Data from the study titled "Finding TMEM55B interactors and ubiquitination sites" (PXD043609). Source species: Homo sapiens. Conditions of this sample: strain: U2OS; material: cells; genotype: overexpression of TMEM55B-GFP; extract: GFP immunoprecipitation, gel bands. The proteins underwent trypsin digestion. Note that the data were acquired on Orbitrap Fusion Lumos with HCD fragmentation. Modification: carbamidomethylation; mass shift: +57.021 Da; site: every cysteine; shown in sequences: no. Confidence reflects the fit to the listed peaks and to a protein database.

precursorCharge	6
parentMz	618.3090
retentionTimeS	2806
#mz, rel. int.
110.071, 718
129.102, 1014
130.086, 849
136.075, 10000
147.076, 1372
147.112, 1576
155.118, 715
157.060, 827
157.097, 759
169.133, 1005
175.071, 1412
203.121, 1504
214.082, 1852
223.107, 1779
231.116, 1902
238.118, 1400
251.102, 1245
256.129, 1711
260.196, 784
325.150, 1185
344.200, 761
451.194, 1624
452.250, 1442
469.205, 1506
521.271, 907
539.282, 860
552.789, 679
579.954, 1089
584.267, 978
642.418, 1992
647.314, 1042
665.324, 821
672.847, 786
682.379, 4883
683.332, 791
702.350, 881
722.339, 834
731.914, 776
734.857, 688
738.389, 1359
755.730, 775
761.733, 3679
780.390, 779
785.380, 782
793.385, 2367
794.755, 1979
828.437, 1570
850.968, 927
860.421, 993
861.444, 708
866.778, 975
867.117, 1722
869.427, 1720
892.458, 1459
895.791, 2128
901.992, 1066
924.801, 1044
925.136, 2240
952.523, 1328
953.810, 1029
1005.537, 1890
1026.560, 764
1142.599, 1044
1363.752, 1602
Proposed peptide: GSSPASPVYSSSDTVACHLTHTVPCAHQKPITALK [0.90]
PTMs: only the fixed ones
Mass error: +0.5 ppm
Intensity explained: 65%
Cleavages seen: 16 of 34
Taxon: Homo sapiens
Precursor neutral mass: 3703.810 Da
Stretches of unproven order: G1-P7, A16-C17, H18-T20, H21-T22, P24-K29, P30-A33
Fragment matches: 110.071 immonium H | 129.102 y1-H2O | 130.086 y1-NH3 | 136.075 immonium Y | 147.076 SS-CO internal | 147.112 y1 | 157.060 SS-H2O internal | 175.071 SS internal | 214.082 b3-H2O | 223.107 YS-CO internal | 238.118 SPA-H2O internal | 251.102 YS internal | 256.129 SPA internal | 260.196 y2 | 452.250 PASPV internal | 469.205 b6-H2O | 584.267 b7 | 642.418 y6 | 665.324 b8-H2O | 682.379 y12(2+) | 683.332 b8 | 722.339 PCAHQK internal | 731.914 y13(2+) | 761.733 y20(3+) | 794.755 y21(3+) | 828.437 y22(3+) | 850.968 y15(2+) | 866.778 y23(3+) | 867.117 y23(3+) 13C | 895.791 y24(3+) | 924.801 y25(3+) | 925.136 y25(3+) 13C | 953.810 y26(3+) | 1026.560 y18(2+) | 1363.752 y12